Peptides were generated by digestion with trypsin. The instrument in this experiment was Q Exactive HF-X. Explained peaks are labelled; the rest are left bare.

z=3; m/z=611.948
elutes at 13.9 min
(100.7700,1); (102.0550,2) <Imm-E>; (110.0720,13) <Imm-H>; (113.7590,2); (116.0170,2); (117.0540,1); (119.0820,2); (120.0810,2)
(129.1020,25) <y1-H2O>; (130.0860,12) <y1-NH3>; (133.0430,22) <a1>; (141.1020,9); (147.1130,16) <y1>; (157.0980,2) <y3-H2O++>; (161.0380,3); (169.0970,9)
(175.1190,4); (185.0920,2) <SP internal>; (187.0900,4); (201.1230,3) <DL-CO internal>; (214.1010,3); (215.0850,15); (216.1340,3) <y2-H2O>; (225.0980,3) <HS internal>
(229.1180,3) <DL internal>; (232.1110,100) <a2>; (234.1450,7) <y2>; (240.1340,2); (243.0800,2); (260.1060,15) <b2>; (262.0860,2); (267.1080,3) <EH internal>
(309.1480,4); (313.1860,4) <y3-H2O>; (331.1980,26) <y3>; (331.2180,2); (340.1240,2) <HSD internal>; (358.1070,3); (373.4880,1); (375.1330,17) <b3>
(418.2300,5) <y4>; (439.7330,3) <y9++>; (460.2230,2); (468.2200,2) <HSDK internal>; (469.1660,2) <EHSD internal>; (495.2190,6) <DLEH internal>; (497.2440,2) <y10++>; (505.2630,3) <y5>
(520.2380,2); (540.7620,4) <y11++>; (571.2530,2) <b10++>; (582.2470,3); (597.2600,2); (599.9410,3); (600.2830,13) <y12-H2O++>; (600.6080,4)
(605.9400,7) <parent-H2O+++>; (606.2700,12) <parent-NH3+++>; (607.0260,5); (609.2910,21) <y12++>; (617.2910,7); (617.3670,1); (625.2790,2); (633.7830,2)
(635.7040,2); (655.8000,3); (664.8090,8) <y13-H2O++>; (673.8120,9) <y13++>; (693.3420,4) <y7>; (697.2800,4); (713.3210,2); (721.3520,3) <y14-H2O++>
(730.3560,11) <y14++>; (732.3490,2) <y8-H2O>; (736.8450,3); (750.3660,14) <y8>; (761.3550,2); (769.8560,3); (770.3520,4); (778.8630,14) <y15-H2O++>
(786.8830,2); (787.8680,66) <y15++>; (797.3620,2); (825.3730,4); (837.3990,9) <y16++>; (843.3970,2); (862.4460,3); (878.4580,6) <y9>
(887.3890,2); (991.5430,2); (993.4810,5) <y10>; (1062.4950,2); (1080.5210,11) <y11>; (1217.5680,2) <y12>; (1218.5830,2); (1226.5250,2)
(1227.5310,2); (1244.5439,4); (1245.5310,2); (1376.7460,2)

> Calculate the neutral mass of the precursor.
Result 1832.822 Da; calc: (m/z − 1.00728) × 3.

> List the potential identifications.
C(+57.02)VDLEHSDKGSTSSPSK - almost certain

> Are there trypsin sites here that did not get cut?
The missed-cleavage count is 1, with no cut after K9.

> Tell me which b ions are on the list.
b2, b3 and b10.

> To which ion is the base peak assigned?
Ion a2 is the peak at m/z 232.1110: the first 2 residues (CV), charge 1+, minus CO.

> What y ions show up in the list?
y1, y2, y3, y4, y5, y7, y8, y9, y10, y11, y12, y13, y14, y15 and y16.